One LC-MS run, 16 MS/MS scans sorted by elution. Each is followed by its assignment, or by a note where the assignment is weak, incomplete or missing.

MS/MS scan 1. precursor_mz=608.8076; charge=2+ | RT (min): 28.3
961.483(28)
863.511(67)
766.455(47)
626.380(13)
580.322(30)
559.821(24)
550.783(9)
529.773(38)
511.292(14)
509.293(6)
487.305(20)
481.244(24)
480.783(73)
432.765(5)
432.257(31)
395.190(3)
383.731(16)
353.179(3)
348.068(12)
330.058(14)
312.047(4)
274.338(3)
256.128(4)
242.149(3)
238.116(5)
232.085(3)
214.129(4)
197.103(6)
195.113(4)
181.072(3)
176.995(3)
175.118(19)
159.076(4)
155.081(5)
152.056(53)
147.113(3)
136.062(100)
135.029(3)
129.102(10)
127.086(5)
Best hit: TGPPPIS(ph)PSKR
P(correct): 0.98
Lower-ranked matches: none close
Mass error: -0.5 ppm
Cleavages seen: 5 of 10
Taxon: Homo sapiens
Matched peaks: y(1) (175.118) | y(4) (487.305) | y(8) (961.483) | y(8)++ (481.244) | y(9)++ (529.773) | b(2) (159.076) | b(3) (256.128) | b(4) (353.179) | y(7)-H3PO4 (766.455) | y(7)-H3PO4++ (383.731) | y(8)-H3PO4 (863.511) | y(8)-H3PO4++ (432.257) | y(9)-H3PO4++ (480.783) | y(10)-H3PO4++ (509.293) | b(3)-H2O (238.116) | precursor-H3PO4++ (559.821) | internal GP-CO (127.086) | internal GP (155.081) | internal PP (195.113)

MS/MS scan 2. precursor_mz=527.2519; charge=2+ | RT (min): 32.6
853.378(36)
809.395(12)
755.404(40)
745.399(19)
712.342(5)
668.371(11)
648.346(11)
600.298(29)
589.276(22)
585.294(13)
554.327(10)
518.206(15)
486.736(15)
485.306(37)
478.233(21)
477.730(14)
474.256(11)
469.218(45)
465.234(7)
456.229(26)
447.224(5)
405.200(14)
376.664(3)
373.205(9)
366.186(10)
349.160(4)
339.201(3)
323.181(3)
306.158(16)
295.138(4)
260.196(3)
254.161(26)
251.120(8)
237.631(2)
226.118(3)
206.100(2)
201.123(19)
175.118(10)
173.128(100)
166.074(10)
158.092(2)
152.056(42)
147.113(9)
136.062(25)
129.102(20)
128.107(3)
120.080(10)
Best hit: SLSNS(ph)PQLK
P(correct): 0.95
Lower-ranked matches: none close
Mass error: -1.0 ppm
Cleavages seen: 4 of 8
Taxon: Homo sapiens
Matched peaks: y(1) (147.113) | y(2) (260.196) | y(4) (485.306) | y(7) (853.378) | b(2) (201.123) | y(1)-H2O (129.102) | y(5)-H3PO4 (554.327) | y(6)-H3PO4 (668.371) | y(7)-H3PO4 (755.404) | a(2) (173.128) | internal PQL (339.201)

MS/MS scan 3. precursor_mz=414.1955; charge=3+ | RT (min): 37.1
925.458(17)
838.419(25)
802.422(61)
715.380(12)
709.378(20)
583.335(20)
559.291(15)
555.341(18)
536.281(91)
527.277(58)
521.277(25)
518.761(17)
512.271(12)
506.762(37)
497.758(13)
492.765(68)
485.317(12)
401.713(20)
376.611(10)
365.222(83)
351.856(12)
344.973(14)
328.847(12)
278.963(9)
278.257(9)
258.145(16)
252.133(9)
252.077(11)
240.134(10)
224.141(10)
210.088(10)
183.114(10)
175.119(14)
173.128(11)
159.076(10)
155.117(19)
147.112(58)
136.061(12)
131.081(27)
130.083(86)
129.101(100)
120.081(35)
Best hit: ASS(ph)LSRPWEK
P(correct): 0.98
Lower-ranked matches: none close
Mass error: -0.2 ppm
Cleavages seen: 5 of 9
Taxon: Homo sapiens
Matched peaks: y(1) (147.112) | y(4) (559.291) | y(5) (715.380) | y(6) (802.422) | y(6)++ (401.713) | b(2) (159.076) | y(1)-H2O (129.101) | y(2)-H2O (258.145) | y(8)-H3PO4++ (492.765) | y(9)-H3PO4++ (536.281) | a(2) (131.081)

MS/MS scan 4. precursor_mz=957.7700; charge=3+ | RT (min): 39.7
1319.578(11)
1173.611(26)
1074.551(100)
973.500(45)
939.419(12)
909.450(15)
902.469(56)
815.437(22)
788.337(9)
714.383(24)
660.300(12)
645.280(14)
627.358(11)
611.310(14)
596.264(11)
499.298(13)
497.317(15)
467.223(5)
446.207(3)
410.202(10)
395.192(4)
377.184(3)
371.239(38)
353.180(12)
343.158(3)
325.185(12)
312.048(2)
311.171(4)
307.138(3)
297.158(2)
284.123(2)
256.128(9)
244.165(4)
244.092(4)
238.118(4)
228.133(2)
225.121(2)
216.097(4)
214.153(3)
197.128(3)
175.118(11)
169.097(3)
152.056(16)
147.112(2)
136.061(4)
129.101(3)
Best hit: QLSTSSDS(ph)PAPASSSSQVTASTSQQPVR
P(correct): 0.45
Lower-ranked matches: QLS(ph)TSSDSPAPASSSSQVTASTSQQPVR (prob. 0.20); QLSTSS(ph)DSPAPASSSSQVTASTSQQPVR (prob. 0.10); QLSTS(ph)SDSPAPASSSSQVTASTSQQPVR (prob. 0.10); anything else (prob. 0.15)
Taxon: Homo sapiens
Matched peaks, taking the likeliest candidate: y(1) (175.118) | y(3) (371.239) | y(4) (499.298) | y(5) (627.358) | y(6) (714.383) | y(7) (815.437) | y(8) (902.469) | y(9) (973.500) | y(10) (1074.551) | y(11) (1173.611) | y(18)++ (909.450) | b(2)-NH3 (225.121) | b(3)-H2O (311.171) | b(8)-H3PO4 (788.337) | a(2) (214.153) | internal PA (169.097) | internal PV (197.128) | internal SQ (216.097) | internal QV (228.133) | internal PAS-H2O (238.118) | internal PAS (256.128) | internal QPV (325.185) | internal PASS (343.158)

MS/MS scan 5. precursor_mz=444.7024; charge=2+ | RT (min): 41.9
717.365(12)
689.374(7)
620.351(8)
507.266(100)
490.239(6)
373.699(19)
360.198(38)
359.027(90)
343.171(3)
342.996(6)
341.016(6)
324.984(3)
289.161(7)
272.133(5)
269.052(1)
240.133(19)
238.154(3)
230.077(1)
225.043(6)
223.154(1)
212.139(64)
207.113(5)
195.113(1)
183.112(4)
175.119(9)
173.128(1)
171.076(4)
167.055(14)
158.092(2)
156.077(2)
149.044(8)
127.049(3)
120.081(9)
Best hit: TS(ph)LFANR
P(correct): 0.85
Lower-ranked matches: T(ph)SLFANR (prob. 0.10)
Mass error: +0.0 ppm
Cleavages seen: 5 of 6
Taxon: Homo sapiens
Matched peaks, taking the likeliest candidate: y(1) (175.119) | y(2) (289.161) | y(3) (360.198) | y(4) (507.266) | y(5) (620.351) | b(2) (269.052) | y(1)-NH3 (158.092) | y(2)-NH3 (272.133) | y(3)-NH3 (343.171) | y(4)-NH3 (490.239) | y(6)-H3PO4 (689.374) | b(2)-H3PO4 (171.076) | immonium F (120.081)

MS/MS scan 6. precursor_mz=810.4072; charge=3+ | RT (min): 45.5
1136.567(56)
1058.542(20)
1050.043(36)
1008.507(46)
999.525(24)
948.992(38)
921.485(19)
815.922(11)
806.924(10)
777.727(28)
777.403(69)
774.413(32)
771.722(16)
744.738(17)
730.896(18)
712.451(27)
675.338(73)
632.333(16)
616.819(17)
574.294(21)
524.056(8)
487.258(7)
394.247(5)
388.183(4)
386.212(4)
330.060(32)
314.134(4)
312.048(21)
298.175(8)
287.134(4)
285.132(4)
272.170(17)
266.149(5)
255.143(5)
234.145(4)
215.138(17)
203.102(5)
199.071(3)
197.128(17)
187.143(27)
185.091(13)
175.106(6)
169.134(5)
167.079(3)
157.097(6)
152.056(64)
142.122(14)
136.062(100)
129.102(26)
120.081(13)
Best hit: LTTTGQVTS(ph)PVKGASFVTSTNPR
P(correct): 0.75
Lower-ranked matches: LTTTGQVT(ph)SPVKGASFVTSTNPR (prob. 0.15)
Taxon: Homo sapiens
Matched peaks, taking the likeliest candidate: y(2) (272.170) | y(3) (386.212) | y(4) (487.258) | y(5) (574.294) | y(6) (675.338) | y(7) (774.413) | y(8) (921.485) | y(9) (1008.507) | y(11) (1136.567) | y(14)++ (730.896) | b(2) (215.138) | y(2)-NH3 (255.143) | y(16)-H3PO4++ (815.922) | b(2)-H2O (197.128) | b(3)-H2O (298.175) | a(2) (187.143) | internal TGQ (287.134) | internal TTGQ (388.183) | immonium F (120.081)

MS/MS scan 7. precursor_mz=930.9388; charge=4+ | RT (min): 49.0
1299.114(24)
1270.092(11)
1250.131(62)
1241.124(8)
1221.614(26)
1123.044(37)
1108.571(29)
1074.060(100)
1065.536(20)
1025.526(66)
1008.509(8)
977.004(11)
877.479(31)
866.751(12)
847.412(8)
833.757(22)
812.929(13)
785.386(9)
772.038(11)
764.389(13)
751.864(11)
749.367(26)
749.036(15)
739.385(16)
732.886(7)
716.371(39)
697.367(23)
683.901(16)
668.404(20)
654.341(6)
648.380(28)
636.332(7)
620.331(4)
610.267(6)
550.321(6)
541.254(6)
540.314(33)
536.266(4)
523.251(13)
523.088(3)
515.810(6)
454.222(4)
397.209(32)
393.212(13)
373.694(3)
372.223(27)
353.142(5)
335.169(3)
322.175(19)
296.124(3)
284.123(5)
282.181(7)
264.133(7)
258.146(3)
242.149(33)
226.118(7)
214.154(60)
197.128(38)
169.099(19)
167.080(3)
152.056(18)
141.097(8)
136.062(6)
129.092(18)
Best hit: QLPALDGSLMGPES(ph)PPAQEEEAPVS(ph)PHKKPAPQK
P(correct): 0.80
Lower-ranked matches: QLPALDGS(ph)LMGPESPPAQEEEAPVS(ph)PHKKPAPQK (prob. 0.10)
Taxon: Homo sapiens
Matched peaks, taking the likeliest candidate: y(3) (372.223) | y(5) (540.314) | y(6) (668.404) | y(9)++ (515.810) | y(12)++ (697.367) | y(13)++ (732.886) | y(20)++ (1123.044) | y(20)+++ (749.036) | b(2) (242.149) | y(2)-NH3 (258.146) | y(10)-H3PO4++ (550.321) | y(12)-H3PO4++ (648.380) | y(13)-H3PO4++ (683.901) | y(15)-H3PO4++ (812.929) | y(18)-H3PO4++ (977.004) | y(19)-H3PO4++ (1025.526) | y(20)-H3PO4++ (1074.060) | y(24)-H3PO4++ (1299.114) | b(3)-NH3 (322.175) | b(4)-NH3 (393.212) | b(6)-H2O (620.331) | b(8)-H2O (764.389) | b(9)-H2O (877.479) | b(10)-H2O (1008.509) | b(11)-H2O (1065.536) | a(2) (214.154) | internal PV (197.128) | internal PQ (226.118) | internal LPA (282.181) | internal GPE (284.123) | internal PALD (397.209) | internal PPAQE (523.251) | y(20)+++ isotope (749.367)

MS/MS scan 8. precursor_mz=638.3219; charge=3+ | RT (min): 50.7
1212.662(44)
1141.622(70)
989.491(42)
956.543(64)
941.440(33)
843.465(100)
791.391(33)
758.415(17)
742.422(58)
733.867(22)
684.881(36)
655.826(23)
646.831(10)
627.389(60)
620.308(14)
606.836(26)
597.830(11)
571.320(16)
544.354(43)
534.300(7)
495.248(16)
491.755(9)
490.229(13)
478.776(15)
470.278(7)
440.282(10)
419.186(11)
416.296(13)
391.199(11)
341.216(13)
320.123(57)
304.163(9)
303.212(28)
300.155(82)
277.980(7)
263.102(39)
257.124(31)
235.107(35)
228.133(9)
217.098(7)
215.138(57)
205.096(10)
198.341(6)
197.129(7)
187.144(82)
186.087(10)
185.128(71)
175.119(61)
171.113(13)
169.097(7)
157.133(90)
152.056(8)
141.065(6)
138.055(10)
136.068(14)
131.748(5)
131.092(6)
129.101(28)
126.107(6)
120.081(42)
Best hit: LADFGVAGQLTDT(ph)QIKR
P(correct): 0.99
Lower-ranked matches: none close
Mass error: -0.9 ppm
Cleavages seen: 10 of 16
Matched peaks: y(1) (175.119) | y(2) (303.212) | y(3) (416.296) | y(4) (544.354) | y(7) (941.440) | y(10)++ (620.308) | y(11)++ (655.826) | y(13)++ (733.867) | b(2) (185.128) | b(3) (300.155) | y(5)-H3PO4 (627.389) | y(6)-H3PO4 (742.422) | y(7)-H3PO4 (843.465) | y(8)-H3PO4 (956.543) | y(8)-H3PO4++ (478.776) | y(10)-H3PO4 (1141.622) | y(10)-H3PO4++ (571.320) | y(11)-H3PO4 (1212.662) | y(11)-H3PO4++ (606.836) | y(13)-H3PO4++ (684.881) | y(14)-H3PO4++ (758.415) | a(2) (157.133) | internal VA (171.113) | internal GQ (186.087) | internal LT-CO (187.144) | internal LT-H2O (197.129) | internal FG (205.096) | internal LT (215.138) | internal GVA (228.133) | internal DF-CO (235.107) | internal AGQ (257.124) | internal DF (263.102) | internal FGV (304.163) | internal DFG (320.123) | immonium F (120.081)

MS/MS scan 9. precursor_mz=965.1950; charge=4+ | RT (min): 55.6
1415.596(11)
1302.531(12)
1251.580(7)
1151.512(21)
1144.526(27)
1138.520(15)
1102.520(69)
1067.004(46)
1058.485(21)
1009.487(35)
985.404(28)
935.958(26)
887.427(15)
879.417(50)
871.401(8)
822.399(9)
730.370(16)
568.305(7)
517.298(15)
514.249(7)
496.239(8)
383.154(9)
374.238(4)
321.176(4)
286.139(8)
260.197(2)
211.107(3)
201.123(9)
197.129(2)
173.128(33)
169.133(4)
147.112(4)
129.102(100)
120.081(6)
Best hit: TVKPVENKDDDDSIADFLNS(ph)DEEEDRVSLQNLK
P(correct): 0.85
Lower-ranked matches: anything else (prob. 0.15)
Mass error: -0.5 ppm
Cleavages seen: 8 of 32
Taxon: Homo sapiens
Matched peaks: y(1) (147.112) | y(2) (260.197) | y(3) (374.238) | y(12)++ (730.370) | y(17)++ (1058.485) | y(19)++ (1151.512) | y(21)++ (1251.580) | b(2) (201.123) | y(1)-H2O (129.102) | y(14)-H3PO4++ (822.399) | y(15)-H3PO4++ (879.417) | y(16)-H3PO4++ (935.958) | y(17)-H3PO4++ (1009.487) | y(18)-H3PO4++ (1067.004) | y(19)-H3PO4++ (1102.520) | y(24)-NH3++ (1415.596) | a(2) (173.128) | internal PV-CO (169.133) | internal PV (197.129) | internal PVENK (568.305) | immonium F (120.081)

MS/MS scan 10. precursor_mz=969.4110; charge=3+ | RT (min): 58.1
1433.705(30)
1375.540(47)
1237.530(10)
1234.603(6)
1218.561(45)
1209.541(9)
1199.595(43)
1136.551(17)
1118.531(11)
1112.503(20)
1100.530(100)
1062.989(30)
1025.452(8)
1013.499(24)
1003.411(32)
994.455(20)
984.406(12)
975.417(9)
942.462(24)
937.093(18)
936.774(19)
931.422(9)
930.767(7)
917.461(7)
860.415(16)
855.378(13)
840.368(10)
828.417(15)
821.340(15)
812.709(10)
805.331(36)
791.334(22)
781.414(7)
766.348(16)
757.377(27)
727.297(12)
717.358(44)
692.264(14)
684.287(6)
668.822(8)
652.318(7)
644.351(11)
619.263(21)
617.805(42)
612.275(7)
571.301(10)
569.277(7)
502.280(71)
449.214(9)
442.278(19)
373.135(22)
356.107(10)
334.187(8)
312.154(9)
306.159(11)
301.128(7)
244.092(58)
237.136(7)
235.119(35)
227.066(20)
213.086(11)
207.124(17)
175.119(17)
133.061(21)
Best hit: DQEPDVHYDFEPHVSANAWS(ph)PVMR
P(correct): 0.99
Lower-ranked matches: none close
Mass error: -1.9 ppm
Cleavages seen: 10 of 23
Taxon: Homo sapiens
Matched peaks: y(1) (175.119) | y(2) (306.159) | y(4) (502.280) | y(13)++ (766.348) | b(2) (244.092) | b(3) (373.135) | b(6) (684.287) | b(7) (821.340) | b(8) (984.406) | b(11) (1375.540) | b(13)++ (805.331) | y(5)-H3PO4 (571.301) | y(6)-H3PO4 (757.377) | y(7)-H3PO4 (828.417) | y(8)-H3PO4 (942.462) | y(9)-H3PO4 (1013.499) | y(10)-H3PO4 (1100.530) | y(11)-H3PO4 (1199.595) | y(13)-H3PO4 (1433.705) | y(13)-H3PO4++ (717.358) | y(17)-H3PO4++ (994.455) | y(18)-H3PO4++ (1062.989) | y(21)-H3PO4++ (1218.561) | b(2)-NH3 (227.066) | b(3)-NH3 (356.107) | internal PH-CO (207.124) | internal PD (213.086) | internal PH (235.119) | internal VH (237.136) | internal HY (301.128) | internal PDV (312.154) | internal PHV (334.187) | internal PDVH (449.214) | internal PDVHY (612.275)

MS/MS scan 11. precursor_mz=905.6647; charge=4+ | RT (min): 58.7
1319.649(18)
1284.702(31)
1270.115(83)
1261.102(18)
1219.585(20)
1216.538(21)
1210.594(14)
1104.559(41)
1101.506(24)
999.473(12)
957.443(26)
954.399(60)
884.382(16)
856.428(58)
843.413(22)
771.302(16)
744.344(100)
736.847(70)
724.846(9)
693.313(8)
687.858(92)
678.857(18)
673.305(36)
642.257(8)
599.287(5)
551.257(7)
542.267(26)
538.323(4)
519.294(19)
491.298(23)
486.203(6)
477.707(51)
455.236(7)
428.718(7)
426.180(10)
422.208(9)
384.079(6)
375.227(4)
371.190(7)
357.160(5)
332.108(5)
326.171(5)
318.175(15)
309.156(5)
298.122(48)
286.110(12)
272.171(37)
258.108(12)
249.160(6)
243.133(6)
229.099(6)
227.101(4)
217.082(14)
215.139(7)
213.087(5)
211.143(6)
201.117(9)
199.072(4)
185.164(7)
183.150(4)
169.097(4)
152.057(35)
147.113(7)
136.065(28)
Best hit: SES(ph)PMQEIVTDDGENLRPIVIDGSNVAMSHGNK
P(correct): 0.95
Lower-ranked matches: none close
Mass error: -1.0 ppm
Cleavages seen: 16 of 32
Taxon: Homo sapiens
Matched peaks: y(1) (147.113) | y(3) (318.175) | y(4) (455.236) | y(5) (542.267) | y(6) (673.305) | y(7) (744.344) | y(8) (843.413) | y(8)++ (422.208) | y(9) (957.443) | y(11) (1101.506) | y(11)++ (551.257) | y(12) (1216.538) | y(21)++ (1104.559) | y(23)++ (1219.585) | y(24)++ (1270.115) | y(25)++ (1319.649) | b(2) (217.082) | b(3) (384.079) | y(23)-H2O++ (1210.594) | y(24)-H2O++ (1261.102) | b(2)-H2O (199.072) | b(6)-H3PO4 (642.257) | b(7)-H3PO4 (771.302) | b(8)-H3PO4 (884.382) | internal PI-CO (183.150) | internal PI (211.143) | internal EI-CO (215.139) | internal PM (229.099) | internal EI (243.133) | internal QE (258.108) | internal TDD (332.108) | internal PMQ (357.160) | internal QEI (371.190) | internal PMQE (486.203) | internal PIVID (538.323) | internal PMQEI (599.287)

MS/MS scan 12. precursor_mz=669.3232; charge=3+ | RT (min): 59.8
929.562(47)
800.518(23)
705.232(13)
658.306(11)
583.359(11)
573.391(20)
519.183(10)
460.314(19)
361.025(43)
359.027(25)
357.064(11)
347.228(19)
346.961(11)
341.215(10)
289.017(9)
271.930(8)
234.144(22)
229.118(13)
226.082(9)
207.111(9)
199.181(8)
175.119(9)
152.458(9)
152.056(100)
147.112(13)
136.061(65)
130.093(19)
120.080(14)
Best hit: SNHS(ph)AQDSAVENLLLLSK
P(correct): 0.50
Lower-ranked matches: S(ph)NHSAQDSAVENLLLLSK (prob. 0.35); SNHSAQDS(ph)AVENLLLLSK (prob. 0.05)
Taxon: Homo sapiens
Matched peaks, taking the likeliest candidate: y(1) (147.112) | y(2) (234.144) | y(3) (347.228) | y(4) (460.314) | y(5) (573.391) | y(7) (800.518) | y(8) (929.562) | b(6) (705.232) | internal NLL (341.215)

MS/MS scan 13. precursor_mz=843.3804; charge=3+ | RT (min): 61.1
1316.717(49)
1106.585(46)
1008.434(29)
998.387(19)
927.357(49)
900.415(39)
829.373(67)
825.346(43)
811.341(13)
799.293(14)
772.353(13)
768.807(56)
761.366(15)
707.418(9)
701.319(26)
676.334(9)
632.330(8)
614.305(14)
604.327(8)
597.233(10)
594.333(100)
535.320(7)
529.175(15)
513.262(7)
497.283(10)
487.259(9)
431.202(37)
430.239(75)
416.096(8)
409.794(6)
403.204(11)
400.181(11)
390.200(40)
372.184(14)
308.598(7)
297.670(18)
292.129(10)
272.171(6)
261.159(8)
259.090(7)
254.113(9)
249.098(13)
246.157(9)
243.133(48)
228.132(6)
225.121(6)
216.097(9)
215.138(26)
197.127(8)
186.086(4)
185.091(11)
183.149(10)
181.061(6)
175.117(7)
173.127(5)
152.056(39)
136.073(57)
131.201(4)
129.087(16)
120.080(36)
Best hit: ELFIEEIQAGSQGQAGASDS(ph)PSAR
P(correct): 0.85
Lower-ranked matches: ELFIEEIQAGSQGQAGAS(ph)DSPSAR (prob. 0.15)
Mass error: -1.4 ppm
Cleavages seen: 11 of 23
Taxon: Homo sapiens
Matched peaks, taking the likeliest candidate: y(1) (175.117) | y(2) (246.157) | y(4) (430.239) | y(5) (597.233) | y(7) (799.293) | y(9) (927.357) | y(10) (998.387) | b(2) (243.133) | b(3) (390.200) | b(5) (632.330) | b(6) (761.366) | y(7)-H3PO4 (701.319) | y(8)-H3PO4 (772.353) | y(9)-H3PO4 (829.373) | y(10)-H3PO4 (900.415) | b(2)-H2O (225.121) | b(3)-H2O (372.184) | b(5)-H2O (614.305) | a(2) (215.138) | a(5) (604.327) | internal AGS (216.097) | immonium F (120.080)

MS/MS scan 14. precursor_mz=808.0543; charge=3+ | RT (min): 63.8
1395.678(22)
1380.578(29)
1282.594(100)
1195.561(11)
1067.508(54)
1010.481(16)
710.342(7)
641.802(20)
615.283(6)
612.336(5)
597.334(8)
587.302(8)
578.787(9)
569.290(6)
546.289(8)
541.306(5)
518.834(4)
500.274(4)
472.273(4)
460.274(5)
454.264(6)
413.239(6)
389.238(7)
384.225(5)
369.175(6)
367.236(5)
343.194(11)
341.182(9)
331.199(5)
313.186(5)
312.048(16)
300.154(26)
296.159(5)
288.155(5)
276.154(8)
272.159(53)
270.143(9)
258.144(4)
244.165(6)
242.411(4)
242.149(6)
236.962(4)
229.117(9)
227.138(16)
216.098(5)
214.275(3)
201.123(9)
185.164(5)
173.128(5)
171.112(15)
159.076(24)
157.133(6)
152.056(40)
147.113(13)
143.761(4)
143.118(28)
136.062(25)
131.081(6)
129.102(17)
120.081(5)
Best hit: TGIASSILDAISQGSES(ph)QHALEK
P(correct): 0.60
Lower-ranked matches: TGIASSILDAISQGS(ph)ESQHALEK (prob. 0.40)
Taxon: Homo sapiens
Matched peaks, taking the likeliest candidate: y(1) (147.113) | y(2) (276.154) | y(3) (389.238) | y(4) (460.274) | y(5) (597.334) | y(12) (1380.578) | b(2) (159.076) | b(3) (272.159) | b(4) (343.194) | y(1)-H2O (129.102) | y(2)-H2O (258.144) | y(9)-H3PO4 (1010.481) | y(10)-H3PO4 (1067.508) | y(11)-H3PO4 (1195.561) | y(12)-H3PO4 (1282.594) | y(12)-H3PO4++ (641.802) | y(13)-H3PO4 (1395.678) | b(7)-H2O (612.336) | a(2) (131.081) | a(3) (244.165) | internal GI-CO (143.118) | internal GI (171.112) | internal SI-CO (173.128) | internal SI (201.123) | internal SQ (216.098) | internal LD (229.117) | internal GIA (242.149) | internal SSI-H2O (270.143) | internal SSI (288.155) | internal LDA (300.154) | internal ILDA (413.239)

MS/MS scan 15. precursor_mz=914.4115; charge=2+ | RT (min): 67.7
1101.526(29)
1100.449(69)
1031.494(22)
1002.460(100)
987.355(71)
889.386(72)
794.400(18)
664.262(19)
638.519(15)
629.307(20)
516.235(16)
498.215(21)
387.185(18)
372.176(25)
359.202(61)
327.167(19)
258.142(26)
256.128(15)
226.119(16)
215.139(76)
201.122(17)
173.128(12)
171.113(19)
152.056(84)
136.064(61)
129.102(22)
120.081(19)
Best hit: SGLEELVLSEMNS(ph)PSR
P(correct): 0.85
Lower-ranked matches: anything else (prob. 0.15)
Mass error: -2.0 ppm
Cleavages seen: 7 of 15
Taxon: Homo sapiens
Matched peaks: y(3) (359.202) | y(8) (987.355) | y(9) (1100.449) | b(3) (258.142) | b(4) (387.185) | b(5) (516.235) | b(6) (629.307) | y(8)-H3PO4 (889.386) | y(9)-H3PO4 (1002.460) | y(10)-H3PO4 (1101.526) | b(5)-H2O (498.215) | internal GL (171.113) | internal LS-CO (173.128) | internal LS (201.122) | internal LEE (372.176)

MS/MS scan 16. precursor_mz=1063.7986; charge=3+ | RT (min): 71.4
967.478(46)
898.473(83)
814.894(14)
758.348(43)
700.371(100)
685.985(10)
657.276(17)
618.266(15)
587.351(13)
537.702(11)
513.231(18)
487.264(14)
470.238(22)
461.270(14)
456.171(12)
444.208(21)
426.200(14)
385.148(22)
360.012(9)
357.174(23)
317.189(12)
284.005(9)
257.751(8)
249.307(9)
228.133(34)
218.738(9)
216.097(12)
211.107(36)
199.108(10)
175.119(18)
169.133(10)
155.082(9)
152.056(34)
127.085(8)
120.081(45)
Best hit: (ac)-SVQSSSGSLEGPPSWSQLS(ph)TS(ph)PTPGSAAAAR
P(correct): 0.30
Lower-ranked matches: (ac)-SVQSSSGS(ph)LEGPPSWSQLSTS(ph)PTPGSAAAAR (prob. 0.15); (ac)-SVQSSSGSLEGPPSWS(ph)QLSTS(ph)PTPGSAAAAR (prob. 0.10); (ac)-SVQSSSGSLEGPPS(ph)WSQLSTS(ph)PTPGSAAAAR (prob. 0.10); anything else (prob. 0.35)
Matched peaks, taking the likeliest candidate: y(1) (175.119) | y(3) (317.189) | y(8) (700.371) | y(10) (898.473) | b(3) (357.174) | b(4) (444.208) | b(6) (618.266) | y(11)-H3PO4 (967.478) | b(2)-H2O (211.107) | b(4)-H2O (426.200) | b(5)-H2O (513.231) | b(7)-H2O (657.276) | internal GP-CO (127.085) | internal GP (155.082) | internal PT (199.108) | internal QS (216.097) | internal VQ (228.133)

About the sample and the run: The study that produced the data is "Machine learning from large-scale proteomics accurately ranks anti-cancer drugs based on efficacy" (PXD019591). This sample is of Homo sapiens origin. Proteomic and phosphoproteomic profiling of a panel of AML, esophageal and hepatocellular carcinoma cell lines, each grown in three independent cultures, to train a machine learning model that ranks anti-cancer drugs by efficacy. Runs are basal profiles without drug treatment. Sample conditions: material: cancer cell line. Peptides were generated by digestion with trypsin. Instrument | Q Exactive Plus.